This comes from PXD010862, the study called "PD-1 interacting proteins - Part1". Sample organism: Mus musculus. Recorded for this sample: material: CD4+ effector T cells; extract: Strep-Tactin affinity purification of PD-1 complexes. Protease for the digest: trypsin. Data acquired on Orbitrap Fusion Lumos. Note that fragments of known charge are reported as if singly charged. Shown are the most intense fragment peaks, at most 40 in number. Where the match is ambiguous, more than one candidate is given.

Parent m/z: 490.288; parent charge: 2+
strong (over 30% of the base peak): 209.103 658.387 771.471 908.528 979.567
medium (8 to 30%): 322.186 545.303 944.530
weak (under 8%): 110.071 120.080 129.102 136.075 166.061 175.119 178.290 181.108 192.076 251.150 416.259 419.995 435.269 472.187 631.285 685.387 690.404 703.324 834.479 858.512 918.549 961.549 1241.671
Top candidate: AHLIELQR, 99%
Mods: none
Theoretical neutral mass: 978.5611 Da
Explained intensity: 85%
Backbone bonds with an ion: 6 of 7
Protein match: Unconventional myosin-Ig (Myo1g, Q5SUA5)
Precursor neutral mass: 978.561 Da
Residues whose order the peaks leave open: L6-Q7
What each peak is:
110.071	Imm-H
175.119	y1
181.108	a2
209.103	b2
251.150	internal HL
322.186	b3
416.259	y3
435.269	b4
545.303	y4
658.387	y5
771.471	y6
908.528	y7
979.567	prec